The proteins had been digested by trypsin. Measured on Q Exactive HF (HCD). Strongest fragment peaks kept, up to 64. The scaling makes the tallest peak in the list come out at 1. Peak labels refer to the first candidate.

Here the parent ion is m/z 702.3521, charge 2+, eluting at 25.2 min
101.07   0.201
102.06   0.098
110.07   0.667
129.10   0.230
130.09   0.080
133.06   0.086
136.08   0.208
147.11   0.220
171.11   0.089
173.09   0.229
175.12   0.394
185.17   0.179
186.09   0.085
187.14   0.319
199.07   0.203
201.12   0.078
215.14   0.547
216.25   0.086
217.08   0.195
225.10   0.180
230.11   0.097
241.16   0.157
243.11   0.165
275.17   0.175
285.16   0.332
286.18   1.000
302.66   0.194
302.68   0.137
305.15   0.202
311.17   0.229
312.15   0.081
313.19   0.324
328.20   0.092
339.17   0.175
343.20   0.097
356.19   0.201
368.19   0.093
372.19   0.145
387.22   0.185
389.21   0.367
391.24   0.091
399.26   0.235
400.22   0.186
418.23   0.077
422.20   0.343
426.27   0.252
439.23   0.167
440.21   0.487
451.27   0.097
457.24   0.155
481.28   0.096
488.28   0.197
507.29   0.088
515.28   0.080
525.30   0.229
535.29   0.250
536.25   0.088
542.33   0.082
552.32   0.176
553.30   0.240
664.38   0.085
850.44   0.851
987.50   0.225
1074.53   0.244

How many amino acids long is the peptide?
Its length is 12 residues.

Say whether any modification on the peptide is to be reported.
No, none.

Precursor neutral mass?
(m/z − 1.00728) × 2 = 1402.690 Da.

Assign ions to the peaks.
175.12 is y1 | 451.27 is y3 | 664.38 is y5 | 850.44 is y7 | 987.50 is y8 | 1074.53 is y9 | 217.08 is b2 | 199.07 is b2-18 | 312.15 is b3-18 | 536.25 is b5-18 | 102.06 is a1 | 110.07 is H immonium | 136.08 is Y immonium

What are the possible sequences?
1. ESLSHGENVYLR (confidence 99%)

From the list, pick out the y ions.
y1, y3, y5, y7, y8 and y9.